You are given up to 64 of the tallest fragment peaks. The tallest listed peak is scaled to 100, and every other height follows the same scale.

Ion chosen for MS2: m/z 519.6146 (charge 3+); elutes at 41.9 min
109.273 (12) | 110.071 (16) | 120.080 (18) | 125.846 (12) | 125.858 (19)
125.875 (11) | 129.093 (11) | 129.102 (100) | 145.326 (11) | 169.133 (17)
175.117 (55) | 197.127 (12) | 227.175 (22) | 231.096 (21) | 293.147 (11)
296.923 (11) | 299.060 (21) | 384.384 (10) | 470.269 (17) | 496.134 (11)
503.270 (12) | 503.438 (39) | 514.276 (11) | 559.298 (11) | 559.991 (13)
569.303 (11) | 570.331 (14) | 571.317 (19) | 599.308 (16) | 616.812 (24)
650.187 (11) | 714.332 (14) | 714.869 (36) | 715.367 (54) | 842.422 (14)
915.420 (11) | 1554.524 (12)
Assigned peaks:
y1 +R 175.117
y5 599.308
y6 +D 714.332
y7 +K 842.422
y9^2 +KF 559.298
y10^2 +D 616.812
y12^2 +PV 714.869
H immonium 110.071
F immonium 120.080
y12^2 M+1 715.367
Ranked matches:
* KPVDKFKDCHLAR (prob. 99%)
Formula: C69H113N21O18S
Monoisotopic mass: 1555.8293 Da
Mass error: -4.7 ppm
Matched intensity: 35%
Bonds covered: 7 of 12
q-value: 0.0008
Protein's organism: Homo sapiens
Stretches of unproven order: P2-V3, K5-F6, C9-A12

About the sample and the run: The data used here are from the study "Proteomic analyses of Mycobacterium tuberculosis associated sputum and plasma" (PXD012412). Species listed for the study: Mycobacterium tuberculosis and Homo sapiens. Sample details: extract: FASP tryptic digest. Enzymatic digestion was performed using trypsin. The spectra come from Q Exactive, and fragmentation was by HCD.